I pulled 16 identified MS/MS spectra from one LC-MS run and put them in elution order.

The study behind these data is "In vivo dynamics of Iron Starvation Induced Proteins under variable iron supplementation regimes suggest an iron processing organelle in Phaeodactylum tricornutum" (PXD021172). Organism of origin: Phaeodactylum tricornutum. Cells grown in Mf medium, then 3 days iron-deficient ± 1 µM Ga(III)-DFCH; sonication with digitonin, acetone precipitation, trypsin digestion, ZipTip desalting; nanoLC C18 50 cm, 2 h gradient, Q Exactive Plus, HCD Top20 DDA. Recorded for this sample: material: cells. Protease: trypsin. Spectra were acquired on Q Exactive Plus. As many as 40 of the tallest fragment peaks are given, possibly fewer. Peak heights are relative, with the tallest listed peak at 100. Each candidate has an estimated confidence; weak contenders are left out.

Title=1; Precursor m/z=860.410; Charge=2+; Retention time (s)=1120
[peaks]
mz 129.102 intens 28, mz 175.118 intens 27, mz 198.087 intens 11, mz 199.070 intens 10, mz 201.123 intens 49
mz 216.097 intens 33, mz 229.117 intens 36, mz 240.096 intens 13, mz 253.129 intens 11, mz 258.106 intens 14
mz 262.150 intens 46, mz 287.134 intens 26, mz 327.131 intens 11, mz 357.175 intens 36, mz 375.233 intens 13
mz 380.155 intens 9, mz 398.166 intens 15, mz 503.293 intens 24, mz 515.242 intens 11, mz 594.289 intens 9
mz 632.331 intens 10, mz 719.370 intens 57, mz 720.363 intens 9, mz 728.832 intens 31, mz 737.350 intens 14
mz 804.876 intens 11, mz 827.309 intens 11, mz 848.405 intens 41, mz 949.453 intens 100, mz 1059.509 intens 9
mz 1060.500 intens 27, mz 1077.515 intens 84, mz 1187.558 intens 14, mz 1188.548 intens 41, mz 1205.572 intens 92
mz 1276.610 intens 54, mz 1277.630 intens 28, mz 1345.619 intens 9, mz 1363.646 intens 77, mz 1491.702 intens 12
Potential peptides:
1. VEQSAQQTESEQLSR | confident
Matched intensity: 83% | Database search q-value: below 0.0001 | From protein: SUF system FeS cluster assembly SufBD core domain-containing protein (PTTT1_LOCUS32182, A0A8J9X561) | Species: Phaeodactylum tricornutum
Peak labels: 175.118 is y1; 198.087 is int. QS-H2O; 201.123 is a2; 216.097 is int. QS; 229.117 is b2; 240.096 is int. EQ-H2O; 258.106 is int. EQ; 262.150 is y2; 287.134 is int. QSA; 357.175 is b3; 375.233 is y3; 503.293 is y4; 515.242 is b5; 594.289 is y10-H2O++; 632.331 is y5; 719.370 is y6; 737.350 is y13-H2O++; 848.405 is y7; 949.453 is y8; 1059.509 is y9-H2O; 1077.515 is y9; 1187.558 is y10-H2O; 1188.548 is y10-NH3; 1205.572 is y10; 1276.610 is y11; 1345.619 is y12-H2O; 1363.646 is y12; 1491.702 is y13

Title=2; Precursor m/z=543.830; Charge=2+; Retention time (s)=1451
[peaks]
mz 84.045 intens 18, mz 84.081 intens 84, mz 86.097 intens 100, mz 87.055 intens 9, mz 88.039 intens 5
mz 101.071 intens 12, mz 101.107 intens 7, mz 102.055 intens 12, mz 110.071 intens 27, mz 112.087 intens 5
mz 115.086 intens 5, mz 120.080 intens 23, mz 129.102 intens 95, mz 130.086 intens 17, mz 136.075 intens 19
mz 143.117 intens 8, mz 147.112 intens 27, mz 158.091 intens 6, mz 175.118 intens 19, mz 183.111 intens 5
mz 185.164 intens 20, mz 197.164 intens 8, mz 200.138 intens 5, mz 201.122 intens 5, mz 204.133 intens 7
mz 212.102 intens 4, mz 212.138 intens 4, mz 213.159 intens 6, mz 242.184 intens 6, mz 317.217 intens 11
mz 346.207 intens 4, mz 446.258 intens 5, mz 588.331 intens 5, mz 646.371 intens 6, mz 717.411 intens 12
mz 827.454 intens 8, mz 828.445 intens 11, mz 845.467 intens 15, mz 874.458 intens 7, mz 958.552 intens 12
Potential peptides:
1. KLQASLEGIK | confident
Matched intensity: 69% | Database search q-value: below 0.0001 | From protein: peptidylprolyl isomerase (PHATRDRAFT_11022, B7FU48) | Species: Phaeodactylum tricornutum
Peak labels: 84.045 is immonium E-H2O; 84.081 is immonium K-NH3; 86.097 is immonium L/I; 101.071 is immonium Q; 101.107 is a1; 102.055 is immonium E; 129.102 is y1-H2O; 130.086 is y1-NH3; 147.112 is y1; 242.184 is b2; 317.217 is y3; 446.258 is y4; 646.371 is y6; 717.411 is y7; 827.454 is b8; 828.445 is y8-NH3; 845.467 is y8; 958.552 is y9

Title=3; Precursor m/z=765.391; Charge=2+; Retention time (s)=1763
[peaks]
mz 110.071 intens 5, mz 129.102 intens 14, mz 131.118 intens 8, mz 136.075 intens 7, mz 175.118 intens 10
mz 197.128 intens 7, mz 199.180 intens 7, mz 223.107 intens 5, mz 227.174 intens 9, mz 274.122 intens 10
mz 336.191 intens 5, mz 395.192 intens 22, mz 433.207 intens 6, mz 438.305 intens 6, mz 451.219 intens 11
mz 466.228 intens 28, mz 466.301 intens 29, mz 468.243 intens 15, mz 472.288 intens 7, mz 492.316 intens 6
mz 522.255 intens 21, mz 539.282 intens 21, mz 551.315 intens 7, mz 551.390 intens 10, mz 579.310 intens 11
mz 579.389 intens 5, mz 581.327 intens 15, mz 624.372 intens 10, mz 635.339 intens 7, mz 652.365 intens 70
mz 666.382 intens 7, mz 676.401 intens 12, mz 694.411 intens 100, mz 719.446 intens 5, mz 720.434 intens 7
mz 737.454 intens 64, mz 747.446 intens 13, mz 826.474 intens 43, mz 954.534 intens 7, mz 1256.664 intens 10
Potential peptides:
1. LC[Carbamidomethyl]SSQQPSAVSPLR | probable
Matched intensity: 13% | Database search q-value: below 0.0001 | From protein: DAGKc domain-containing protein (PHATRDRAFT_44806, B7FVQ2) | Species: Phaeodactylum tricornutum
Peak labels: 175.118 is y1; 274.122 is b2; 472.288 is y4; 826.474 is y8; 954.534 is y9; 1256.664 is y12

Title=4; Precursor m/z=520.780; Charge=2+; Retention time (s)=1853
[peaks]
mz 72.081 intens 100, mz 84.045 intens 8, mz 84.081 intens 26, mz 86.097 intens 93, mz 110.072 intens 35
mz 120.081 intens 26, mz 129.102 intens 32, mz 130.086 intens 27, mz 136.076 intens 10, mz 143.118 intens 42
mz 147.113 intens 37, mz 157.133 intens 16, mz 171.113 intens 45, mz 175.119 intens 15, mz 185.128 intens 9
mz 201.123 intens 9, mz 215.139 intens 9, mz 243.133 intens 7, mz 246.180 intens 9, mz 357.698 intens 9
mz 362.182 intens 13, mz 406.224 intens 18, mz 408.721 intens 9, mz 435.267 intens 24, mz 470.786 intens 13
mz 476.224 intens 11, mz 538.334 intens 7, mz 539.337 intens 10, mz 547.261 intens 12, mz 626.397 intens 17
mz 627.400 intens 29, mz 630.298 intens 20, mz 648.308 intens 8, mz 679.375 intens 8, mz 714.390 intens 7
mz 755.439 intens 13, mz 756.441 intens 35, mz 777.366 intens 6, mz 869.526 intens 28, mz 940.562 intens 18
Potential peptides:
1. [Gln->pyro-Glu]-QLHNATFVK | confident
Matched intensity: 55% | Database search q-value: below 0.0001 | From protein: 60S ribosomal protein L7 (PTTT1_LOCUS23247, A0A8J9T5X0) | Species: Phaeodactylum tricornutum
Peak labels: 72.081 is immonium V; 84.045 is a1; 84.081 is immonium K-NH3; 86.097 is immonium L/I; 110.072 is immonium H; 120.081 is immonium F; 129.102 is y1-H2O; 130.086 is y1-NH3; 147.113 is y1; 246.180 is y2; 362.182 is b3; 408.721 is y7++; 476.224 is b4; 547.261 is b5; 630.298 is b6-H2O; 648.308 is b6; 679.375 is y6; 777.366 is b7-H2O

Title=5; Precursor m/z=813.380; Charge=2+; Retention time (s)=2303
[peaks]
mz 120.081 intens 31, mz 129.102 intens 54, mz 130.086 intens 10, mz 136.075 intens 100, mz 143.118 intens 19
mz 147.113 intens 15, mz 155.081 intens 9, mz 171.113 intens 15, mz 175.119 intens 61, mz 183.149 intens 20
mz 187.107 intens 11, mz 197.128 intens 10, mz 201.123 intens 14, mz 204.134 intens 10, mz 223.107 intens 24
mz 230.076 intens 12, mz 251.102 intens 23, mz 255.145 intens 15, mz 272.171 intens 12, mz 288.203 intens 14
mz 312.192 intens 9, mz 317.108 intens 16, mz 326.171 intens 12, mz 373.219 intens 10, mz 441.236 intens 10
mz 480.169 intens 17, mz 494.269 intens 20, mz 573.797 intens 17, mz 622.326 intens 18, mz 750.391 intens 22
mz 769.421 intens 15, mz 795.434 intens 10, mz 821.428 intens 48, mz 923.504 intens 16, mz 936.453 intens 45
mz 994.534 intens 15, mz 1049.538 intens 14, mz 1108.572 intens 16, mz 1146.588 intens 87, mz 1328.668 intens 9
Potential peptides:
1. YSNDPLDAQQGYVR | confident
Matched intensity: 59% | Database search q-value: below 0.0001
Peak labels: 136.075 is immonium Y; 175.119 is y1; 223.107 is a2; 230.076 is int. ND; 251.102 is b2; 317.108 is int. SND; 326.171 is int. DPL; 480.169 is b4; 494.269 is y4; 573.797 is y10++; 622.326 is y5; 750.391 is y6; 821.428 is y7; 936.453 is y8; 1049.538 is y9; 1146.588 is y10

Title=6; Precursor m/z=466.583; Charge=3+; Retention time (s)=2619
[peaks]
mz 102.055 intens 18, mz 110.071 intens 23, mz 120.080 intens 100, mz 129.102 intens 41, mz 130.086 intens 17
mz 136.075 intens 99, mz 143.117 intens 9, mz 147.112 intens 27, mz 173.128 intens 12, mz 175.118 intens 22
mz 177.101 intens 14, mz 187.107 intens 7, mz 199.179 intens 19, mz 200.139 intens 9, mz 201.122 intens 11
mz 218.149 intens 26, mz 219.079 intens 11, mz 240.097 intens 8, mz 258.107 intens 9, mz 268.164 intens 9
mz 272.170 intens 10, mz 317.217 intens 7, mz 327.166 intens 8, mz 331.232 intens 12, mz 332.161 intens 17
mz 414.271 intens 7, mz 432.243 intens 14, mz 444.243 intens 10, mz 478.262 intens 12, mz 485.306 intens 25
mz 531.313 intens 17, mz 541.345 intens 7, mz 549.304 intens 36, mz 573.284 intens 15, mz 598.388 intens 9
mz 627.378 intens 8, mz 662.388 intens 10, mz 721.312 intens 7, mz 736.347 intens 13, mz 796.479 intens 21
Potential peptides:
1. KSEVEYLAM[Oxidation]LAK | confident
Matched intensity: 56% | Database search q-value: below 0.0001 | From protein: Ribosomal protein eL8/eL30/eS12/Gadd45 domain-containing protein (PTTT1_LOCUS45542, A0A8J9X7X1) | Species: Phaeodactylum tricornutum
Peak labels: 102.055 is immonium E; 129.102 is y1-H2O; 130.086 is y1-NH3; 136.075 is immonium Y; 147.112 is y1; 200.139 is y2-H2O; 201.122 is y2-NH3; 218.149 is y2; 327.166 is b3-H2O; 331.232 is y3; 332.161 is int. LAM[Oxidation]; 414.271 is y4-CH4SO; 444.243 is b4; 478.262 is y4; 485.306 is y5-CH4SO; 549.304 is y5; 573.284 is b5; 598.388 is y6-CH4SO; 662.388 is y6; 736.347 is b6

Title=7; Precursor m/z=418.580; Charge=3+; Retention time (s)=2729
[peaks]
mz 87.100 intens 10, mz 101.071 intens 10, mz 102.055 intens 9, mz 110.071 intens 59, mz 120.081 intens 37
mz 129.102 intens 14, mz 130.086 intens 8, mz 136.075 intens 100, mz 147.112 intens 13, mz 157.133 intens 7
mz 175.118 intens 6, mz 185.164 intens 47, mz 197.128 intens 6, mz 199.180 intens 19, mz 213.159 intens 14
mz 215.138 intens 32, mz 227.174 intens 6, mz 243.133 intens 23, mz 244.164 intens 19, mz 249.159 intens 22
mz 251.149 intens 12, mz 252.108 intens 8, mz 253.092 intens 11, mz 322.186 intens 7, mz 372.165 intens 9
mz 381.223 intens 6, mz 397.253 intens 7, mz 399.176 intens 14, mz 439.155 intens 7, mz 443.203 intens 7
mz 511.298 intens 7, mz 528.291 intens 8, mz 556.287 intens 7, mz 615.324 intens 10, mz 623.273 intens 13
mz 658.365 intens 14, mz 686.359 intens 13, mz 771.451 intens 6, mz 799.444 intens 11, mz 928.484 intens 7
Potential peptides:
1. VIIELASFHPK | confident
Matched intensity: 45% | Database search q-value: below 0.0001 | From protein: Amino acid transporter transmembrane domain-containing protein (PTTT1_LOCUS54310, A0A8J9XAL2) | Species: Phaeodactylum tricornutum
Peak labels: 102.055 is immonium E; 110.071 is immonium H; 120.081 is immonium F; 129.102 is y1-H2O; 130.086 is y1-NH3; 147.112 is y1; 185.164 is a2; 213.159 is b2; 244.164 is y2; 372.165 is int. SFH; 381.223 is y3; 443.203 is int. ASFH; 528.291 is y4; 615.324 is y5; 686.359 is y6; 799.444 is y7; 928.484 is y8
Likely also present: ALHDGELYLFNHLK [z=4] - 322.186 is b3; 397.253 is y3; 511.298 is y4; 623.273 is b6; 658.365 is y5; 771.451 is y6

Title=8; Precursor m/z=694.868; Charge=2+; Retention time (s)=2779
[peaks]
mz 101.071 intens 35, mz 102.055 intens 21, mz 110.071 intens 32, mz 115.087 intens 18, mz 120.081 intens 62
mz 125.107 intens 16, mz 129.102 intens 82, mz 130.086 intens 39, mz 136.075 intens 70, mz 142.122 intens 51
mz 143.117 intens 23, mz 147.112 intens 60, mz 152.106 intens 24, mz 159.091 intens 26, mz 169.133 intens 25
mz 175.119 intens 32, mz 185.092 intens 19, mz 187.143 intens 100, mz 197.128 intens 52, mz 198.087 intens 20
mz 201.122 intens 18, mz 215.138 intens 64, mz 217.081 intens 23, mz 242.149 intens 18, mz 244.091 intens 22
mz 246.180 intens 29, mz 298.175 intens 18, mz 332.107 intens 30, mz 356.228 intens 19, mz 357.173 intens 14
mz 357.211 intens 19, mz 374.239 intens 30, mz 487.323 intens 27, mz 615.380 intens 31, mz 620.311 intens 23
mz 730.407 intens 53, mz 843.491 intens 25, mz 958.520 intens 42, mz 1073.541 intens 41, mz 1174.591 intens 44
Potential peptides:
1. LTTDDLDQLQVK | confident
Matched intensity: 66% | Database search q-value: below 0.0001 | From protein: 26S proteasome regulatory subunit Rpn7 N-terminal domain-containing protein (PTTT1_LOCUS26350, A0A8J9X5J5) | Species: Phaeodactylum tricornutum
Peak labels: 101.071 is immonium Q; 129.102 is y1-H2O; 130.086 is y1-NH3; 147.112 is y1; 187.143 is a2; 197.128 is b2-H2O; 215.138 is b2; 217.081 is int. TD; 242.149 is int. QL; 244.091 is int. DQ; 246.180 is y2; 298.175 is b3-H2O; 332.107 is int. TDD; 356.228 is y3-H2O; 357.173 is int. LDQ; 357.211 is y3-NH3; 374.239 is y3; 487.323 is y4; 615.380 is y5; 730.407 is y6; 843.491 is y7; 958.520 is y8; 1073.541 is y9; 1174.591 is y10

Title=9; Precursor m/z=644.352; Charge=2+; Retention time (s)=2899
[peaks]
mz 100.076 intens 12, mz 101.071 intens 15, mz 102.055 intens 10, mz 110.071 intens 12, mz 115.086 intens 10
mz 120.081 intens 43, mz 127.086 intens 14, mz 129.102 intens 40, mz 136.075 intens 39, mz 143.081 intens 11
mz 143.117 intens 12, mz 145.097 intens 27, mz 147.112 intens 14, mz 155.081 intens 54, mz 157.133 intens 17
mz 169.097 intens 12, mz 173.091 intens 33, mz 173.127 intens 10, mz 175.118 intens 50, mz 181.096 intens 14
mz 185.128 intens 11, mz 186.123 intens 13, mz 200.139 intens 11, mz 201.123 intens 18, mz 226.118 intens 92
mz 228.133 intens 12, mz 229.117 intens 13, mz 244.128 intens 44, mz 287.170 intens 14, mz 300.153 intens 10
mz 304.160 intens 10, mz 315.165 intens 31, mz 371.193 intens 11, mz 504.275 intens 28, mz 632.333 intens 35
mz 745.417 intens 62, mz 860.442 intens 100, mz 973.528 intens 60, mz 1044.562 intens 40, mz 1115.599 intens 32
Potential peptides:
1. ATAALDLQSLER | confident
Matched intensity: 77% | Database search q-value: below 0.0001 | From protein: SET domain-containing protein (PTTT1_LOCUS2480, A0A8J9RY90) | Species: Phaeodactylum tricornutum
Peak labels: 101.071 is immonium Q; 102.055 is immonium E; 115.086 is int. AA-CO; 143.081 is int. AA; 145.097 is a2; 155.081 is b2-H2O; 157.133 is int. AL-CO; 173.091 is b2; 173.127 is int. SL-CO; 175.118 is y1; 185.128 is int. AL; 201.123 is int. SL; 226.118 is b3-H2O; 229.117 is int. LD; 244.128 is b3; 287.170 is a4; 300.153 is int. ALD; 304.160 is y2; 315.165 is b4; 371.193 is int. AALD; 504.275 is y4; 632.333 is y5; 745.417 is y6; 860.442 is y7; 973.528 is y8; 1044.562 is y9; 1115.599 is y10

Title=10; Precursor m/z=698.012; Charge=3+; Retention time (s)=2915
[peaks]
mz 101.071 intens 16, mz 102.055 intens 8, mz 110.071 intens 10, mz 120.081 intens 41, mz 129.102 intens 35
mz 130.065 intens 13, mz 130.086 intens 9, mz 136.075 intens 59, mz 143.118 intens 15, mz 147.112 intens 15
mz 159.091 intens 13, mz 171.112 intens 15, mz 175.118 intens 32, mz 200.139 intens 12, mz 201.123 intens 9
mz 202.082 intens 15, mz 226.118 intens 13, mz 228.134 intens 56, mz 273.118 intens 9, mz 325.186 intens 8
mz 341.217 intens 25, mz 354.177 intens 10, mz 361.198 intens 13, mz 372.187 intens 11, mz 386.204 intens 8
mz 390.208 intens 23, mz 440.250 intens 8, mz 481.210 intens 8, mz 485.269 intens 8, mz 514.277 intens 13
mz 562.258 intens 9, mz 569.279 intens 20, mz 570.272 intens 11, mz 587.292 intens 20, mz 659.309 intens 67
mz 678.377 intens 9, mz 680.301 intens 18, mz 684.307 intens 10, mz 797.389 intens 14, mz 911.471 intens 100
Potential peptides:
1. INIIFQQGNNYQPGDSQR | probable
Matched intensity: 45% | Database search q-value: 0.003 | From protein: Chlorophyll a-b binding protein, chloroplastic (PTTT1_LOCUS50880, A0A8J9TFJ8) | Species: Phaeodactylum tricornutum
Peak labels: 101.071 is immonium Q; 120.081 is immonium F; 136.075 is immonium Y; 175.118 is y1; 200.139 is a2; 226.118 is int. QP; 228.134 is b2; 273.118 is y5-NH3++; 341.217 is b3; 390.208 is y3; 562.258 is y5; 659.309 is y6

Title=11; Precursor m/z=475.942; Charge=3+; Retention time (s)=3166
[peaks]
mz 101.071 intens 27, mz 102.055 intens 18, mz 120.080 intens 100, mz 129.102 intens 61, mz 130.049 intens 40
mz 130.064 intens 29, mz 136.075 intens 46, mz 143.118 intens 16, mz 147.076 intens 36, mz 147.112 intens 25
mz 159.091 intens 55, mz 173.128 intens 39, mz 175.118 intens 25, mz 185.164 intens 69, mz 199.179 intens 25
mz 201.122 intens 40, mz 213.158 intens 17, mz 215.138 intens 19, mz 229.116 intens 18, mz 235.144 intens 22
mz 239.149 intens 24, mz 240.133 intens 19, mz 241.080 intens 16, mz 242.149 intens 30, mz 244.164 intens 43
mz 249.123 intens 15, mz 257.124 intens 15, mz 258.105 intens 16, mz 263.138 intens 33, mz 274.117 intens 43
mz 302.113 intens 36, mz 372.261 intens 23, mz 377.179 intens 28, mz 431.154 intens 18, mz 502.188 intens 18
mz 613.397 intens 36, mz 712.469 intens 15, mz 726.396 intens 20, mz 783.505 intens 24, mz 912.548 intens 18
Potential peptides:
1. VLDWEAVLQKPK | confident
Matched intensity: 41% | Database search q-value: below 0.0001 | From protein: Uncharacterized protein (PTTT1_LOCUS22585, A0A8J9S901) | Species: Phaeodactylum tricornutum
Peak labels: 101.071 is immonium Q; 102.055 is immonium E; 129.102 is y1-H2O; 147.112 is y1; 159.091 is immonium W; 185.164 is a2; 213.158 is b2; 242.149 is y4-NH3++; 244.164 is y2; 372.261 is y3; 431.154 is int. DWE; 502.188 is int. DWEA; 613.397 is y5; 712.469 is y6; 783.505 is y7; 912.548 is y8

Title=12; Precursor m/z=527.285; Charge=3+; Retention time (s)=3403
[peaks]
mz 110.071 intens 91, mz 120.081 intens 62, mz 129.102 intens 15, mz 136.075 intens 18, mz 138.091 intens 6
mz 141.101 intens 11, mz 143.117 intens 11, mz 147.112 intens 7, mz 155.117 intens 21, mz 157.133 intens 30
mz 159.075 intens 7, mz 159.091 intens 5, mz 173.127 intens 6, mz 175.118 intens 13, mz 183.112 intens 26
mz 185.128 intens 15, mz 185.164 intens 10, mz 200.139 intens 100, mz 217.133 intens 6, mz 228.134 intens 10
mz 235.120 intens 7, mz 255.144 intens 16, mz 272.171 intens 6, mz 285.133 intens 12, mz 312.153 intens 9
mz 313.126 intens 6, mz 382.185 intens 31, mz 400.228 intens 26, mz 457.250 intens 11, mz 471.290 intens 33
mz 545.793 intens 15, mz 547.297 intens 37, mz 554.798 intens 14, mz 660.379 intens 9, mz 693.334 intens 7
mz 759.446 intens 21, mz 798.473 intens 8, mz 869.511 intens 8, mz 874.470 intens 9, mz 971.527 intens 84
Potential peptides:
1. NLPFHPDVIFGAPR | confident
Matched intensity: 69% | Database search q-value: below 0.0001 | From protein: Uncharacterized protein (PTTT1_LOCUS22019, A0A8J9T2V9) | Species: Phaeodactylum tricornutum
Peak labels: 110.071 is immonium H; 120.081 is immonium F; 175.118 is y1; 200.139 is a2; 228.134 is b2; 235.120 is int. HP; 255.144 is y2-NH3; 272.171 is y2; 285.133 is int. FH; 312.153 is int. PDV; 382.185 is int. PFH; 400.228 is y4; 545.793 is y10-H2O++; 547.297 is y5; 554.798 is y10++; 660.379 is y6; 693.334 is int. PFHPDV; 759.446 is y7; 874.470 is y8; 971.527 is y9

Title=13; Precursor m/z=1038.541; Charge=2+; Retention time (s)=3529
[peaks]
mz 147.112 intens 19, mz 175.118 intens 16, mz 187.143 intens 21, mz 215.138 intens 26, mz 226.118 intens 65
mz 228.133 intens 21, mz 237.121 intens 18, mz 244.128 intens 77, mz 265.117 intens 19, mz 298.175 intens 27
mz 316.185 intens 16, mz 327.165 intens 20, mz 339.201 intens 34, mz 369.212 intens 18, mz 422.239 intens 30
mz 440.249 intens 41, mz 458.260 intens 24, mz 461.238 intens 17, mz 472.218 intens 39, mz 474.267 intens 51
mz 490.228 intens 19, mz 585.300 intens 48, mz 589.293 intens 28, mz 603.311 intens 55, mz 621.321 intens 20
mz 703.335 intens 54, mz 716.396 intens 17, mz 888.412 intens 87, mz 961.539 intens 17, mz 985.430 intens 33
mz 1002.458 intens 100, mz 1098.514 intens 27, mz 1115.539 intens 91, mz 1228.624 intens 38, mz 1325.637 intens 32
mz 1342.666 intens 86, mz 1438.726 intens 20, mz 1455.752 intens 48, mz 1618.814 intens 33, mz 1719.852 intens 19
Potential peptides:
1. AATLTYINLLNGQNDNNVK | confident
Matched intensity: 86% | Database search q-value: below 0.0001 | From protein: Coatomer subunit beta (COPbeta, B7FZV8) | Species: Phaeodactylum tricornutum
Peak labels: 147.112 is y1; 187.143 is int. TL-CO; 215.138 is int. TL; 226.118 is b3-H2O; 228.133 is int. IN; 237.121 is int. TY-CO; 244.128 is b3; 265.117 is int. TY; 298.175 is int. TLT-H2O; 316.185 is int. TLT; 339.201 is b4-H2O; 440.249 is b5-H2O; 458.260 is b5; 474.267 is y4; 589.293 is y5; 603.311 is b6-H2O; 621.321 is b6; 703.335 is y6; 716.396 is b7-H2O; 888.412 is y8; 961.539 is b9; 985.430 is y9-NH3; 1002.458 is y9; 1098.514 is y10-NH3; 1115.539 is y10; 1228.624 is y11; 1325.637 is y12-NH3; 1342.666 is y12; 1438.726 is y13-NH3; 1455.752 is y13; 1618.814 is y14; 1719.852 is y15

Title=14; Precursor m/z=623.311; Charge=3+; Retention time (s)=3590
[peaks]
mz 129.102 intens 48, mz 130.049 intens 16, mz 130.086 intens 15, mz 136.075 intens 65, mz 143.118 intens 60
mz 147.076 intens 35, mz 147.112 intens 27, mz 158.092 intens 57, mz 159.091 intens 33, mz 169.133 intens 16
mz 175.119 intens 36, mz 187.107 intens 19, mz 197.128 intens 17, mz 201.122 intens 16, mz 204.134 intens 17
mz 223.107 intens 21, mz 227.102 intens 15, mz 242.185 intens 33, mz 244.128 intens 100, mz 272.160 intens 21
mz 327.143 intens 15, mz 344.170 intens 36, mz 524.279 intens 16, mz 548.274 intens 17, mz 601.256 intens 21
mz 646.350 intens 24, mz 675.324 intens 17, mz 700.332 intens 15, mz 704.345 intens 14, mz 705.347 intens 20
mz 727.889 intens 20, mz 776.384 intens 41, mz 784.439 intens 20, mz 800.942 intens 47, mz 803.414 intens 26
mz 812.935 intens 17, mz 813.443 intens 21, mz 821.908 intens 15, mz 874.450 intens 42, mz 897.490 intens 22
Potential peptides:
1. QDFIDVFNIADNKGSGK | probable
Matched intensity: 26% | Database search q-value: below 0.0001 | From protein: Cyclic nucleotide-binding domain-containing protein (PTTT1_LOCUS32015, A0A8J9SQF1) | Species: Phaeodactylum tricornutum
Peak labels: 129.102 is y1-H2O; 130.086 is y1-NH3; 147.112 is y1; 187.107 is y2-NH3; 204.134 is y2; 344.170 is y7-H2O++; 601.256 is b5-H2O; 700.332 is b6-H2O; 705.347 is y7; 776.384 is y8; 812.935 is y15++; 813.443 is y15++ 13C

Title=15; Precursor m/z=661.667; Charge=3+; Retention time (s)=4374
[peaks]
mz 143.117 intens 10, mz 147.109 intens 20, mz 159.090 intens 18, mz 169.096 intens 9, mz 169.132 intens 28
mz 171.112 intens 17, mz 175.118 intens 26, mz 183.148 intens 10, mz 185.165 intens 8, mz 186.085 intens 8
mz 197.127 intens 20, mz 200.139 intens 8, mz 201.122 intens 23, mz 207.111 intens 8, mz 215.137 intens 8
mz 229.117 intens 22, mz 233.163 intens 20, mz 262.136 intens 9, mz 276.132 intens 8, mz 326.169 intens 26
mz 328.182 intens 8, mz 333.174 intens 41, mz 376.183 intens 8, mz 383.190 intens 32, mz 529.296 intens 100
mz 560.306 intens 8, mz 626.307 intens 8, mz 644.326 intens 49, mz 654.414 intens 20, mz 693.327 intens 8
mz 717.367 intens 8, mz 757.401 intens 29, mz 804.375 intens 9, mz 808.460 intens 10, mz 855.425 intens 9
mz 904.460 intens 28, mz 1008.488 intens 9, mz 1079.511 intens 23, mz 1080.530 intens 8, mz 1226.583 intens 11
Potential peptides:
1. KWDISSSFGAFLDPVADK | confident
Matched intensity: 73% | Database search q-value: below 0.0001 | From protein: CDP-diacylglycerol--glycerol-3-phosphate 3-phosphatidyltransferase (PTTT1_LOCUS1565, A0A8J9WYI0) | Species: Phaeodactylum tricornutum
Peak labels: 143.117 is int. VA-CO; 159.090 is immonium W; 169.132 is int. PV-CO; 171.112 is int. VA; 197.127 is int. PV; 201.122 is int. IS; 229.117 is int. DI; 262.136 is y2; 276.132 is int. FGA; 326.169 is int. LDP; 333.174 is y3; 376.183 is int. FLD; 383.190 is int. DPVA; 529.296 is y5; 626.307 is y6-H2O; 644.326 is y6; 717.367 is b6; 757.401 is y7; 804.375 is b7; 904.460 is y8; 1008.488 is b9; 1079.511 is b10; 1226.583 is b11

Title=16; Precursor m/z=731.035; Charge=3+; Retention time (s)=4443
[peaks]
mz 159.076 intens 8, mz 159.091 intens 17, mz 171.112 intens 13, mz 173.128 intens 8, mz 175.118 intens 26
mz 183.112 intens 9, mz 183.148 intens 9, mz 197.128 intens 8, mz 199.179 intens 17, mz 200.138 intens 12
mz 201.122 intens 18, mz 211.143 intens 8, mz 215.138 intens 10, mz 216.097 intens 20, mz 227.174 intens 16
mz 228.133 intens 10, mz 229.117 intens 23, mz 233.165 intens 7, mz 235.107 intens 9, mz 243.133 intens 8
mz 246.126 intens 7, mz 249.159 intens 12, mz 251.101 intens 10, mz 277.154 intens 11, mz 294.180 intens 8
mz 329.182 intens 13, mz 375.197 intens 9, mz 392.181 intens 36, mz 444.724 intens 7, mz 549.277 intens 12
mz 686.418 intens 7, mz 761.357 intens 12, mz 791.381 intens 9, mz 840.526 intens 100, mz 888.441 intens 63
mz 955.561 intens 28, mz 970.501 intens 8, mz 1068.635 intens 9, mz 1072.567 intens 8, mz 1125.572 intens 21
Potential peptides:
1. TNIIDSFEQAAIPTVTDAER | probable
Matched intensity: 23% | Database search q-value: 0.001 | From protein: FAD/NAD(P)-binding domain-containing protein (PTTT1_LOCUS53041, A0A8J9TNT4) | Species: Phaeodactylum tricornutum
Peak labels: 175.118 is y1; 216.097 is b2; 329.182 is b3; 375.197 is y3; 444.724 is y8++; 888.441 is y8; 1072.567 is y10